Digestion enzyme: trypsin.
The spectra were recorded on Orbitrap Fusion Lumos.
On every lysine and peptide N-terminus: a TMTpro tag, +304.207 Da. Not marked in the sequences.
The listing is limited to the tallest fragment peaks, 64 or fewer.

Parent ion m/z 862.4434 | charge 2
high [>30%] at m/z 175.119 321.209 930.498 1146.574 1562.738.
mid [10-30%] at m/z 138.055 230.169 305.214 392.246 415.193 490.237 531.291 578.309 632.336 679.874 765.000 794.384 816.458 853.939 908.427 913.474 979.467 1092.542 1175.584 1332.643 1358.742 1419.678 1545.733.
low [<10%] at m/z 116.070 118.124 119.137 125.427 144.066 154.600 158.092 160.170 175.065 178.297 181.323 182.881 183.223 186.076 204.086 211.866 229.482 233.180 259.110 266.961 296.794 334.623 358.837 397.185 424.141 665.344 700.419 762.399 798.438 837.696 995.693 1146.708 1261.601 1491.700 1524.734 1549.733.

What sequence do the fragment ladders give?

The precursor has m/z 862.4434 and charge 2+, which gives a neutral mass of 1722.872 Da.

With water plus a proton (19.018) as the starting point, the y ladder from the C-terminus reads:
y1 175.119: +156.101 = R
y? 531.291: +356.172 = an unassigned stretch
y? 632.336: +101.045 = T
y? 816.458: +184.122 = tentatively A + L/I, order unknown
y? 930.498: +114.040 = N
y? 1146.574: +216.076 = tentatively C + L/I, or D + T, or E + S, order unknown
y? 1261.601: +115.027 = D
y? 1332.643: +71.042 = A
Beyond the last y ion, up to the whole peptide (MH+): 391.24 = S with the terminal +304.21

b-ion series, N-terminus onward, starting at 1.007 (a proton):
b1 392.246: +391.239 = S with the terminal +304.21
b? 578.309: +186.063 = tentatively W, or A + D, or E + G, order unknown
b? 665.344: +87.035 = S
b? 794.384: +129.040 = E
b? 908.427: +114.043 = N
b? 979.467: +71.040 = A
b? 1092.542: +113.075 = L/I

These steps get as far as SADSENALT[356.172]R, leaving the gaps open. Leu and Ile weigh the same, so both are written L.

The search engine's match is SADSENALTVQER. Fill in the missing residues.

- VQE: calculated 356.170, observed 356.172
Whole peptide: calculated 1722.871 Da, measured 1722.872.

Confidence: high, 99%
Fragment annotation:
158.092: y1-NH3
175.119: y1
305.214: intact tag
392.246: b1
415.193: y3-NH3
531.291: y4
578.309: b3
632.336: y5
665.344: b4
794.384: b5
798.438: y7-H2O
816.458: y7
908.427: b6
913.474: y8-NH3
930.498: y8
979.467: b7
1092.542: b8
1146.574: y10
1175.584: b9-H2O
1261.601: y11
1332.643: y12